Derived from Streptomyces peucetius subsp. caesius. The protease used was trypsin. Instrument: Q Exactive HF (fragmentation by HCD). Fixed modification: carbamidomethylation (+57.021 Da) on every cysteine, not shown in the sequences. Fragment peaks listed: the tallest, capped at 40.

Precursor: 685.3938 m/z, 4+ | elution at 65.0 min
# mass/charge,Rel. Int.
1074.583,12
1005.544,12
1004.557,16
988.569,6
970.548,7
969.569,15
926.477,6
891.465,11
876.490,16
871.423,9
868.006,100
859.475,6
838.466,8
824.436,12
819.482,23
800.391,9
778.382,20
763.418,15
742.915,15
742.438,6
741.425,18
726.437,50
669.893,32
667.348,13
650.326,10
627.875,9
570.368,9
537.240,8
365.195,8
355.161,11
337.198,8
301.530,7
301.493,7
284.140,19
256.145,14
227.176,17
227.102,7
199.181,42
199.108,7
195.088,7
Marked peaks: y_9 at 969.569, y_12²⁺ +NVR at 669.893, y_13²⁺ +L at 726.437, y_14²⁺ +W at 819.482, y_15²⁺ +P at 868.006, y_17²⁺ +LQ at 988.569, y_19²⁺ +GD at 1074.583, b_2 +LL at 227.176, b_8 at 763.418, b_9 +L at 876.490, b_10 +Q at 1004.557, y_15-NH3²⁺ at 859.475, a_2 at 199.181, internal GH at 195.088, internal PE-CO at 199.108, internal PE at 227.102, internal PW-CO at 256.145, internal PW at 284.140, internal GLGH at 365.195
Assignment: LLGLGHGDLQPWLNVRPEVATALLR (90%)
Modified residues: none | Elemental formula: C125H204N36O33 | Theoretical neutral mass: 2737.5392 Da | Explained intensity: 66% | From protein: Crp/Fnr family transcriptional regulator (OGH68_20050, A0ABY6I947) | Species: Streptomyces peucetius